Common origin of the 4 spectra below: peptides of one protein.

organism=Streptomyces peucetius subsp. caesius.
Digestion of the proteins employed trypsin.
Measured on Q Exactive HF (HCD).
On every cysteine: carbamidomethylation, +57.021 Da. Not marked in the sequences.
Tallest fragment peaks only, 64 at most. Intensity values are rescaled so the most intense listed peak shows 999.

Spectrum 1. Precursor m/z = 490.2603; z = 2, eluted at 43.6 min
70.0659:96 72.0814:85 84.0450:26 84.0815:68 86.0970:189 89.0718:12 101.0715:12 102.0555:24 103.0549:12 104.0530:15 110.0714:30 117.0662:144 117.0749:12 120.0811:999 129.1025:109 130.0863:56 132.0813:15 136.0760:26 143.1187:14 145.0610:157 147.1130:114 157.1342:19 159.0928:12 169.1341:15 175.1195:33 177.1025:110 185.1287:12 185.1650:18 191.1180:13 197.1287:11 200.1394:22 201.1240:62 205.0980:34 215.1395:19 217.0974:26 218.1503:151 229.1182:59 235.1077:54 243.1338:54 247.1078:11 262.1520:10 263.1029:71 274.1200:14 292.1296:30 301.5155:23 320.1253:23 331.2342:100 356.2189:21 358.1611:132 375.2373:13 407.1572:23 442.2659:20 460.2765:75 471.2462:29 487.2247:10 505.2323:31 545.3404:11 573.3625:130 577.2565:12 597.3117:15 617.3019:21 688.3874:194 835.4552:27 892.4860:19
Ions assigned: 147.11 y1 +K; 218.15 y2 +A; 331.23 y3 +I; 460.28 y4 +E; 573.36 y5 +I; 688.39 y6 +D; 835.46 y7 +F; 892.49 y8 +G; 145.06 b2 +SG; 292.13 b3 +F; 407.16 b4 +D; 129.10 y1-H2O; 130.09 y1-NH3; 200.14 y2-H2O; 201.12 y2-NH3; 442.27 y4-H2O; 274.12 b3-H2O; 117.07 a2; 157.13 internal IA-CO; 177.10 internal GF-CO; 185.13 internal IA; 205.10 internal GF; 215.14 internal IE-CO; 229.12 internal DI; 235.11 internal FD-CO; 243.13 internal IE; 263.10 internal FD; 320.13 internal GFD; 356.22 internal IEI; 358.16 internal DIE; 471.25 internal DIEI; 505.23 internal FDIE; 84.05 imm E-H2O; 84.08 imm K-NH3; 86.10 imm L/I; 102.06 imm E; 120.08 imm F
Peptide: SGFDIEIAK
Estimated confidence: 0.99

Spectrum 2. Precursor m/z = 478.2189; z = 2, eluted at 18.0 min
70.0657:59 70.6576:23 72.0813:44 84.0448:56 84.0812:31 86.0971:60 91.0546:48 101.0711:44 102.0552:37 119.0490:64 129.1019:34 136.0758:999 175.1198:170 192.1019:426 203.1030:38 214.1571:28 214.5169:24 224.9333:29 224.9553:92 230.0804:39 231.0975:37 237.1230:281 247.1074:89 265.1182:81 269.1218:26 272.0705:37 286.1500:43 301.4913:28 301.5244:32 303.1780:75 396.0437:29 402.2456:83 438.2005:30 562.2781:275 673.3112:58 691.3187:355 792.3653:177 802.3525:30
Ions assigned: 175.12 y1 +R; 303.18 y2 +Q; 402.25 y3 +V; 562.28 y4 +C; 691.32 y5 +E; 792.37 y6 +T; 265.12 b2 +YT; 286.15 y2-NH3; 673.31 y5-H2O; 247.11 b2-H2O; 237.12 a2; 203.10 internal TE-CO; 231.10 internal TE; 72.08 imm V; 84.04 imm E-H2O; 101.07 imm Q; 102.06 imm E; 136.08 imm Y
Peptide: YTECVQR
Estimated confidence: 0.99

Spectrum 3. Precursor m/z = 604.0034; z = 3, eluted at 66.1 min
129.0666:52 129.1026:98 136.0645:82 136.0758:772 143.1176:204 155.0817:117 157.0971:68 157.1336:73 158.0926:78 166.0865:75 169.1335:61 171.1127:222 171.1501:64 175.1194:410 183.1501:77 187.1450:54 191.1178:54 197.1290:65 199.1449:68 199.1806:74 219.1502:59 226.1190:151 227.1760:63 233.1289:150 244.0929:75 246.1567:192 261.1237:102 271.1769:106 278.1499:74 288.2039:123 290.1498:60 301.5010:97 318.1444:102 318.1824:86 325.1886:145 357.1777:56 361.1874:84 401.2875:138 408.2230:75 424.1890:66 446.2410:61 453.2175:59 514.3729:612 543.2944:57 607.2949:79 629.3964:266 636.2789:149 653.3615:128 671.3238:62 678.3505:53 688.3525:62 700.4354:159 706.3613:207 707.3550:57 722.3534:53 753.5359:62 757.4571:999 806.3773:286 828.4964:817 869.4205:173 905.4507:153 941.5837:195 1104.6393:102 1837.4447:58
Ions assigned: 175.12 y1 +R; 288.20 y2 +I; 401.29 y3 +L; 514.37 y4 +L; 629.40 y5 +D; 700.44 y6 +A; 757.46 y7 +G; 828.50 y8 +A; 941.58 y9 +L; 1104.64 y10 +Y; 171.11 b2 +VA; 318.18 b3 +F; 446.24 b5 +AG; 543.29 b6 +P; 706.36 b7 +Y; 869.42 b8 +Y; 158.09 y1-NH3; 271.18 y2-NH3; 688.35 b7-H2O; 143.12 a2; 129.07 internal AG; 155.08 internal GP; 199.18 internal LL-CO; 226.12 internal AGP; 227.18 internal LL; 233.13 internal PY-CO; 244.09 internal GAD; 261.12 internal PY; 290.15 internal AFA; 318.14 internal GPY; 357.18 internal GADL; 424.19 internal PYY; 136.08 imm Y
Peptide: VAFAGPYYLAGADLLIR
Estimated confidence: 0.99

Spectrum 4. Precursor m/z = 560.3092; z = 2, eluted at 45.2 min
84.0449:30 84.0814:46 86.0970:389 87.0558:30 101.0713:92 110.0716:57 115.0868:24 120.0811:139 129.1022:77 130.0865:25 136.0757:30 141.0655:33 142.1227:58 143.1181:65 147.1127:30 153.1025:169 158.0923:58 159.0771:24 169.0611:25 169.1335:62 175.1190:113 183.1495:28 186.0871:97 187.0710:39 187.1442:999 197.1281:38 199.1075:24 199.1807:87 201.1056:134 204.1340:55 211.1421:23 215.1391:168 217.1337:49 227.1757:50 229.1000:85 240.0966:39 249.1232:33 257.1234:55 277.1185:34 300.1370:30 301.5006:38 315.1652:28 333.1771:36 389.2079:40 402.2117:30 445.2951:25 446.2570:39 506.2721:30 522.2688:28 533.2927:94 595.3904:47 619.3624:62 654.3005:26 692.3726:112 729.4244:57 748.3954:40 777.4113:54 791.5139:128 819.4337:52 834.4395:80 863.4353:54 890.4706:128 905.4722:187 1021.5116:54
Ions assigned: 147.11 y1 +K; 204.13 y2 +G; 333.18 y3 +E; 446.26 y4 +L; 533.29 y5 +S; 777.41 y7 +PF; 389.21 y7^2; 834.44 y8 +G; 905.47 y9 +A; 215.14 b2 +TI; 129.10 y1-H2O; 130.09 y1-NH3; 315.17 y3-H2O; 197.13 b2-H2O; 187.14 a2; 159.08 internal EG-CO; 169.06 internal EG-H2O; 187.07 internal EG; 84.04 imm E-H2O; 84.08 imm K-NH3; 86.10 imm L/I; 120.08 imm F
Peptide: TIAGPFSLEGK
Estimated confidence: 0.99

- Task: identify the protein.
  Glutamate ABC transporter substrate-binding protein (OGH68_02860, A0ABY6I431).

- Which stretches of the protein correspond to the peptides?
  SGFDIEIAK (93-101), VAFAGPYYLAGADLLIR (150-166), TIAGPFSLEGK (171-181), YTECVQR (210-216).

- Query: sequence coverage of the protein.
  The peptides cover 44 of the 307 residues, i.e. 14%.